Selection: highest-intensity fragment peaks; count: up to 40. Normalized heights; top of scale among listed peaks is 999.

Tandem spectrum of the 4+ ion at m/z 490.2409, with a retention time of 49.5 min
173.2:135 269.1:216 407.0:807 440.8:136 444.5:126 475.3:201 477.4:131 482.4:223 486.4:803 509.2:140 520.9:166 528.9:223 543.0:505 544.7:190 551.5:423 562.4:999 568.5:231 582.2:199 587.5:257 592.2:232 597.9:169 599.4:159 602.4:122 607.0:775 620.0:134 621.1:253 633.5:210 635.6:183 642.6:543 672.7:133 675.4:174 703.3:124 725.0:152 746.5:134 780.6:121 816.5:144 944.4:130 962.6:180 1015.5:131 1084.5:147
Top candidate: MHSAYEHDIQALSTQVK
Estimated probability: 99%
Error: -1.0 ppm
Intensity explained: 52%
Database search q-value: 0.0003
Source protein: Spectrin beta chain (SPTBN2, A0ABM5F3V8)
Annotation: 269.1 (b2), 475.3 (y4), 477.4 (b8-18(2+)), 486.4 (b8(2+)), 543.0 (b9(2+)), 551.5 (y10(2+)), 562.4 (y5), 597.9 (b10-18(2+)), 607.0 (b10(2+)), 633.5 (b11-18(2+)), 642.6 (b11(2+)), 675.4 (y6), 746.5 (y7), 1084.5 (b9)

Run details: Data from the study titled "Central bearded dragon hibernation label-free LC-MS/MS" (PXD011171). The sample was taken from Pogona vitticeps. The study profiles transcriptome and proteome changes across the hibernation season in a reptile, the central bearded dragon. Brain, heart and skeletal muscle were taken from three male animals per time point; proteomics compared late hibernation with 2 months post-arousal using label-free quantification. Protease used: trypsin. Mass spectrometer used: Orbitrap Fusion Lumos. Fragment tolerance: 0.5 m/z.